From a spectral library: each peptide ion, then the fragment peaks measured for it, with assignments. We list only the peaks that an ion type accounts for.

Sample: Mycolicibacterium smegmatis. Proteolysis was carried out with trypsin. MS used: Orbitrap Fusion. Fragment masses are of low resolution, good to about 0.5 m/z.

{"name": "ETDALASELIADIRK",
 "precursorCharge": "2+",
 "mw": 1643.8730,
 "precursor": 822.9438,
 "ms2": {"1115.68": [100, "y(10)"],"416.29": [71, "y(3)"],"1044.60": [68, "y(9)"],"828.54": [55, "y(7)"],"213.13": [52, "b(2)-18"],"399.21": [44, "b(4)-18"],"1116.64": [42, "y(10) M+1"],"328.11": [36, "b(3)-18"],"715.44": [32, "y(6)"],"602.38": [30, "y(5)"],"531.23": [19, "y(4)"],"601.38": [17, "b(6)"],"530.26": [16, "b(5)"],"1045.71": [15, "y(9) M+1"],"829.61": [14, "y(7) M+1"],"817.29": [13, "b(8)"],"147.09": [13, "y(1)"],"130.08": [12, "y(1)-17"],"129.08": [12, "y(1)-18"],"585.33": [12, "y(5)-17"],"1228.71": [12, "y(11)"],"203.13": [12, "a(2)"],"231.14": [11, "b(2)"]}}
Certainty: 0.99

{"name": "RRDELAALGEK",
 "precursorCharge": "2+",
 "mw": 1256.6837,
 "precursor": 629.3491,
 "ms2": {"556.53": [100, "b(10)(2+)"],"620.33": [55, "precursor-18(2+)"],"333.20": [33, "y(3)"],"406.80": [29, "b(7)(2+) or y(8)-18(2+)"],"795.49": [26, "b(7)-17"],"147.10": [26, "y(1)"],"463.39": [24, "b(8)(2+)"],"701.43": [23, "y(7)"],"446.30": [22, "y(4)"],"830.57": [19, "y(8)"],"313.23": [13, "b(2)"],"965.54": [11, "b(9)-17"],"1094.65": [10, "b(10)-17"],"517.26": [9, "y(5)"],"908.47": [9, "b(8)-17"],"724.39": [8, "b(6)-17"],"276.19": [8, "y(2)"],"411.18": [8, "b(3)-17"],"258.19": [7, "y(2)-18"],"702.40": [6, "y(7) M+1"],"925.56": [6, "b(8)"],"982.58": [6, "b(9)"],"909.53": [4, "b(8)-17 M+1"],"831.61": [4, "y(8) M+1"]}}
Certainty: 0.99

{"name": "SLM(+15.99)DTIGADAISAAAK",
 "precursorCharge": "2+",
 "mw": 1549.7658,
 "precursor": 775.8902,
 "ms2": {"874.51": [100, "y(10)"],"129.05": [70, "y(1)-18"],"201.19": [66, "b(2)"],"447.25": [54, "y(5)"],"767.13": [47, "precursor-18(2+)"],"200.17": [38, "y(2)-18"],"546.22": [37, "b(5)-18"],"987.64": [37, "y(11)"],"564.14": [36, "b(5)"],"173.08": [33, "a(2)"],"360.27": [33, "y(4)"],"875.43": [31, "y(10) M+1"],"147.06": [29, "y(1)"],"631.29": [29, "y(7)"],"560.42": [28, "y(6)"],"1203.62": [26, "y(13)"],"817.46": [23, "y(9)"],"602.44": [19, "y(13)(2+)"],"183.24": [17, "b(2)-18"],"1088.56": [14, "y(12)"]}}
Certainty: 0.99